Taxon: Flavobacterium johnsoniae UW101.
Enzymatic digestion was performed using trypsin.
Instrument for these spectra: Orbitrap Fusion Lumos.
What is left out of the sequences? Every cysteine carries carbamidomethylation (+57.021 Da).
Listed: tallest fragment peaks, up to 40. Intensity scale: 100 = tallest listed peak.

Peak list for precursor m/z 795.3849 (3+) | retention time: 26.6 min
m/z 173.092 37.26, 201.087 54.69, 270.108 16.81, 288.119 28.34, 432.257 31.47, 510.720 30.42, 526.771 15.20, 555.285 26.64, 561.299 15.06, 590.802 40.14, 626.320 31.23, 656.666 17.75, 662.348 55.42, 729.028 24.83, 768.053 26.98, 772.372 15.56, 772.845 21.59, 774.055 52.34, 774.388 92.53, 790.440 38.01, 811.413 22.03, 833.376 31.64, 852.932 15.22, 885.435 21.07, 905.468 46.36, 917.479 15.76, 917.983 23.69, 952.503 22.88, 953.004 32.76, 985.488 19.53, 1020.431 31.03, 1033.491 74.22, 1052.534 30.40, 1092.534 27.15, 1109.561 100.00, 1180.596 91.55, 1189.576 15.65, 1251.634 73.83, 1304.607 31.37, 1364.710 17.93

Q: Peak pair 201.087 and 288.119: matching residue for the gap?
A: The residue mass of serine (S) is 87.032, which matches the gap of 87.032.

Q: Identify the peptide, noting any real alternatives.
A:
- AESEAKM(+15.99)EQLAAGFDKTESGLR	99%

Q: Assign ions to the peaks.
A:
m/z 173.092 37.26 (a2+), 201.087 54.69 (b2+), 270.108 16.81 (b3-H2O+), 288.119 28.34 (b3+), 432.257 31.47 (y4+), 510.720 30.42 (b9++), 526.771 15.20 (y9++), 555.285 26.64 (y10++), 561.299 15.06 (y5+), 590.802 40.14 (y11++), 626.320 31.23 (y12++), 656.666 17.75 (unassigned), 662.348 55.42 (y6+), 729.028 24.83 (unassigned), 768.053 26.98 (unassigned), 772.372 15.56 (unassigned), 772.845 21.59 (unassigned), 774.055 52.34 (prec-CH4SO+++), 774.388 92.53 (prec-CH4SO+++ isotope), 790.440 38.01 (y7+), 811.413 22.03 (y15++), 833.376 31.64 (unassigned), 852.932 15.22 (unassigned), 885.435 21.07 (unassigned), 905.468 46.36 (y8+), 917.479 15.76 (unassigned), 917.983 23.69 (unassigned), 952.503 22.88 (unassigned), 953.004 32.76 (unassigned), 985.488 19.53 (unassigned), 1020.431 31.03 (b9+), 1033.491 74.22 (unassigned), 1052.534 30.40 (y9+), 1092.534 27.15 (y20++), 1109.561 100.00 (y10+), 1180.596 91.55 (y11+), 1189.576 15.65 (unassigned), 1251.634 73.83 (y12+), 1304.607 31.37 (unassigned), 1364.710 17.93 (y13+)
Probable co-eluting peptide: NTADGVSISVNDENR, charge 2, m/z 795.87; its peaks: 833.376 [y7+]; 1033.491 [y9+]; 1189.576 [y11+]; 1304.607 [y12+]